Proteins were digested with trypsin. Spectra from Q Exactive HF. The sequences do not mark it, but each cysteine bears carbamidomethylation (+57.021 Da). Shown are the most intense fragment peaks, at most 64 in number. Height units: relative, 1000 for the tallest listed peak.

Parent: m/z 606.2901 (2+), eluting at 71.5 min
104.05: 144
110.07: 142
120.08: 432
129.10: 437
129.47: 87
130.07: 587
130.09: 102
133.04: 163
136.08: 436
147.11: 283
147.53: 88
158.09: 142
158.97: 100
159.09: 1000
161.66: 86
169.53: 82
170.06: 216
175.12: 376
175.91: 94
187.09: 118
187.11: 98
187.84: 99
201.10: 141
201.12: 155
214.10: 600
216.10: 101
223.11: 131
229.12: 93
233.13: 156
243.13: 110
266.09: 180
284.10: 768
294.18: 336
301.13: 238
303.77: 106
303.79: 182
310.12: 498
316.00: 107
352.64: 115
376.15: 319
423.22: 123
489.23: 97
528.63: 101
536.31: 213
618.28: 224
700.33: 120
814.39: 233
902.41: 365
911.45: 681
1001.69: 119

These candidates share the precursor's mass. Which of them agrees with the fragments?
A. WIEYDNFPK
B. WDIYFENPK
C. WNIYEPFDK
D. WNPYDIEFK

Answer: D

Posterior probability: 99%
Peak assignments:
immonium F	120.08
y1-H2O	129.10
y1-NH3	130.09
immonium Y	136.08
y1	147.11
immonium W	159.09
DI-CO internal	201.12
DI internal	229.12
IE internal	243.13
b2-NH3	284.10
y2	294.18
b2	301.13
PYD internal	376.15
y3	423.22
PYDI internal	489.23
y4	536.31
PYDIE internal	618.28
y6	814.39
y7	911.45